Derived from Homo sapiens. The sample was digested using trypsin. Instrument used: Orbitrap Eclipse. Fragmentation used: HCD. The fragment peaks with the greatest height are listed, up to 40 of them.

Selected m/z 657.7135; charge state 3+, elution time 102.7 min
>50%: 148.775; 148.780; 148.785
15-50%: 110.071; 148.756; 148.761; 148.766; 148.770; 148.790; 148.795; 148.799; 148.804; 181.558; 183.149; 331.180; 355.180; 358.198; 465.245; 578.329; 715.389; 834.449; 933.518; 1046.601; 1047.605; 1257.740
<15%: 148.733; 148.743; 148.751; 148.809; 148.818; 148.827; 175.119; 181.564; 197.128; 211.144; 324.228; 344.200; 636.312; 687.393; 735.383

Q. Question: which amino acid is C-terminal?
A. Arginine, written R.

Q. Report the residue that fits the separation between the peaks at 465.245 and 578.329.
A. The peaks are 113.084 apart, matching leucine or isoleucine (L/I) with residue mass 113.084.

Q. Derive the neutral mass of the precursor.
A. A neutral mass of 1970.119 Da follows from (m/z − 1.00728) × 3.

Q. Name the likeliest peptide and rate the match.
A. [+304.2071]-C[+57.0215]LHPLLVVVSC[+57.0215]LTR
Confidence: 99%

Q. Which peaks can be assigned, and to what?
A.
  110.071 imm(H)
  175.119 y(1)
  324.228 int(PLL)
  358.198 b(3)^2
  465.245 b(1)
  578.329 b(2)
  636.312 y(5)
  687.393 a(3)
  715.389 b(3)
  735.383 y(6)
  834.449 y(7)
  933.518 y(8)
  1046.601 y(9)
  1047.605 y(9) 13C

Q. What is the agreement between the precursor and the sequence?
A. Theoretical m/z 657.7116; mass error +2.9 ppm.

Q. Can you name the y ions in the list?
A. y1, y5, y6, y7, y8 and y9.